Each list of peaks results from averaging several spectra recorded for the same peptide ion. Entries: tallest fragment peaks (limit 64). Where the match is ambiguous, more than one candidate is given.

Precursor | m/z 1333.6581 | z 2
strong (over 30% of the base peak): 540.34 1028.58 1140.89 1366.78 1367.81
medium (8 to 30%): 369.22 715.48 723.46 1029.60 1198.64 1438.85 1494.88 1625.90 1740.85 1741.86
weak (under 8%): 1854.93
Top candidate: LSSVPSGGGAIDMGAPAAVAGGGAAPAEEAK
Certainty: 90%
Modifications: none; Theoretical neutral mass: 2665.3017 Da; Intensity explained: 87%; Bonds covered: 8 of 30; Protein: Large ribosomal subunit protein P2B (RPP2B, O24415); Residues: 62-92; Order not fixed by the main ion series: L1-V4, P5-I11, G14-A15, P16-A17, A18-V19, A20-A24, A25-K31
Peak labels: 369.22: b4-H2O | 715.48: y7 | 1028.58: y12 | 1029.60: y12 isotope | 1140.89: y27^2+ | 1198.64: y14 | 1366.78: y16 | 1367.81: y16 isotope | 1494.88: y18 | 1625.90: y19 | 1740.85: y20 | 1741.86: y20 isotope

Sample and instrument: The sample material stems from Zea mays. Fragmentation technique: HCD. Fragments were measured at unit resolution, so match them within 0.5 m/z.